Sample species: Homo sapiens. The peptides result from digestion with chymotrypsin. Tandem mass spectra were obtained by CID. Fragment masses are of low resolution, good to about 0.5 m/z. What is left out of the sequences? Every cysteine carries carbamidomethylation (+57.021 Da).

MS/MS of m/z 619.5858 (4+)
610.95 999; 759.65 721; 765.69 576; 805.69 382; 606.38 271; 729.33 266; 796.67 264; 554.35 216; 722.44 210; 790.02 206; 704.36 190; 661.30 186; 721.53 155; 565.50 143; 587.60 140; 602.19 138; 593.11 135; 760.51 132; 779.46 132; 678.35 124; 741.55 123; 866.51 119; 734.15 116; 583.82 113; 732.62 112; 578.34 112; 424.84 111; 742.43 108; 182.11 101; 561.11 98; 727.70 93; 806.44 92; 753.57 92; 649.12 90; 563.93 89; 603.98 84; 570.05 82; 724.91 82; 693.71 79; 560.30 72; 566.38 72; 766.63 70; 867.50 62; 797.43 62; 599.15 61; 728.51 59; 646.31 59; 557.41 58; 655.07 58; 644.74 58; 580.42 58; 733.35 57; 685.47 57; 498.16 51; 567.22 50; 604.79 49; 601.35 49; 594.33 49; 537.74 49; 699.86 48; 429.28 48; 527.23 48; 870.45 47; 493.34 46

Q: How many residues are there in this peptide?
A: The peptide is 22 residues long.

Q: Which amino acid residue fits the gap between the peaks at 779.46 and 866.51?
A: The interval measures 87.05 and matches serine (S), residue mass 87.03.

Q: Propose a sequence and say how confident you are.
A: EALPNRVTERTVDKSTGKPTLY
Match confidence: 0.99

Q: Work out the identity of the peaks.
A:
| m/z | ion |
|---|---|
| 182.11 | y(1)+ |
| 493.34 | y(4)+ |
| 678.35 | y(6)+ |
| 779.46 | y(7)+ |
| 866.51 | y(8)+ |
| 583.82 | b(10)++ |
| 741.55 | b(13)++ |
| 805.69 | b(14)++ |
| 765.69 | b(21)+++ |
| 661.30 | y(6)-NH3+ |
| 732.62 | b(13)-H2O++ |
| 796.67 | b(14)-H2O++ |
| 867.50 | y(8)+ M+1 |

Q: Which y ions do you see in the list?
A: y1, y4, y6, y7 and y8.